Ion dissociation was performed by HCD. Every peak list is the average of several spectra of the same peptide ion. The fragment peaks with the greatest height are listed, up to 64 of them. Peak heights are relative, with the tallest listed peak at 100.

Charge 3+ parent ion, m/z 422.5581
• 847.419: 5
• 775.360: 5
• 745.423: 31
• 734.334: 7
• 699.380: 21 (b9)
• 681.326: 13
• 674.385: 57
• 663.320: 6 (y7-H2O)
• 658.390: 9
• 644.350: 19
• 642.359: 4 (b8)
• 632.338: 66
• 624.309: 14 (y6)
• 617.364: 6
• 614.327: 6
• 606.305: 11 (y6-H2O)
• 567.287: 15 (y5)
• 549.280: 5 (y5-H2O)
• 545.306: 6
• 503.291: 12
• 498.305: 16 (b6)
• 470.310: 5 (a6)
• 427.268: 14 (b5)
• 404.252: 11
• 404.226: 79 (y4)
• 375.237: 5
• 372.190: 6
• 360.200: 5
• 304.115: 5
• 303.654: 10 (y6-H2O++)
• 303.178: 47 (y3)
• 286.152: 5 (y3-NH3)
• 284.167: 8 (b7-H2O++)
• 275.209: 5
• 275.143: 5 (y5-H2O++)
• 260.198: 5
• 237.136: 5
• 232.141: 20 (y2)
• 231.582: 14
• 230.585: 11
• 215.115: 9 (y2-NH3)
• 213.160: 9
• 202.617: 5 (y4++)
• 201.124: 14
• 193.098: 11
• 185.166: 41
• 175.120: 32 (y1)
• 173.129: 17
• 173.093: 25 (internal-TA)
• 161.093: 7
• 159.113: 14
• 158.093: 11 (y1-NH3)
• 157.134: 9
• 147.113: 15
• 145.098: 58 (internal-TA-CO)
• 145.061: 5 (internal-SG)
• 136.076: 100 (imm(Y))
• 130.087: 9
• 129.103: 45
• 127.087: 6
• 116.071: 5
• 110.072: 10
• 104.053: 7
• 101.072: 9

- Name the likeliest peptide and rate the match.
  #1 KALGGASGGYTAGR, probability 99%

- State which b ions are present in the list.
  b5, b6, b8 and b9.

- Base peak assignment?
  The signal at m/z 136.076 is annotated imm(Y): the immonium ion of tyrosine.

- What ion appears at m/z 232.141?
  The annotation at m/z 232.141 is y2, which stands for the last 2 residues (GR), charge 1+.